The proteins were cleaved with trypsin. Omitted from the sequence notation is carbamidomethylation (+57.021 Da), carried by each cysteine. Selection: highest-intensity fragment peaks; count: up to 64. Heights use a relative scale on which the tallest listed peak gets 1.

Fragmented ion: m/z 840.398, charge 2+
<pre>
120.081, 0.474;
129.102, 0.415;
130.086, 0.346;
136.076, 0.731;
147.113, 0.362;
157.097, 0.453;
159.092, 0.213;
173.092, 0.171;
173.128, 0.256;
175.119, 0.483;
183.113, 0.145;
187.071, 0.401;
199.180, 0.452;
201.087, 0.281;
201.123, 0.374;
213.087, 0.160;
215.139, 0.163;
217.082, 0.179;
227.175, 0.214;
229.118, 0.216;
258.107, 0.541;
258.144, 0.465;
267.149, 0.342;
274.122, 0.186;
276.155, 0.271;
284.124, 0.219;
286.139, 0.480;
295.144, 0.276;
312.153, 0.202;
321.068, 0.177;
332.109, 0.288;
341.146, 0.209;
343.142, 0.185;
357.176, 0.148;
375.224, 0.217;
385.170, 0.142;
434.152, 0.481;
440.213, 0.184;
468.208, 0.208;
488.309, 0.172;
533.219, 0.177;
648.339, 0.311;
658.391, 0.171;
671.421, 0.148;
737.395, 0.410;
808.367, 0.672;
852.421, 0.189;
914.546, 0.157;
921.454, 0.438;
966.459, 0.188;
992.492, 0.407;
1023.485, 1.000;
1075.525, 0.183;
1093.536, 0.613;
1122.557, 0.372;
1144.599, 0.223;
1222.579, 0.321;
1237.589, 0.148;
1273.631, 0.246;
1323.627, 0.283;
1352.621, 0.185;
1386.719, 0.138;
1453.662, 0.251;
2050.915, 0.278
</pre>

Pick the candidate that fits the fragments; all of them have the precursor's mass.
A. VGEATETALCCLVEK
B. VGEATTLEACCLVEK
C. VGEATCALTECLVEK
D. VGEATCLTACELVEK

Option A. Ion types: b and y; matched: 14 for A, 12 for B, 10 for C and 9 for D.

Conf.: 99%
Peak assignments:
m/z 147.113: y_1
m/z 276.155: y_2
m/z 375.224: y_3
m/z 488.309: y_4
m/z 648.339: y_5
m/z 808.367: y_6
m/z 921.454: y_7
m/z 992.492: y_8
m/z 1093.536: y_9
m/z 1222.579: y_10
m/z 1323.627: y_11
m/z 157.097: b_2
m/z 286.139: b_3
m/z 357.176: b_4
m/z 130.086: y_1-NH3
m/z 1075.525: y_9-H2O
m/z 440.213: b_5-H2O
m/z 129.102: a_2
m/z 258.144: a_3
m/z 258.107: internal-GEA
m/z 434.152: internal-LCC
m/z 533.219: internal-CCLV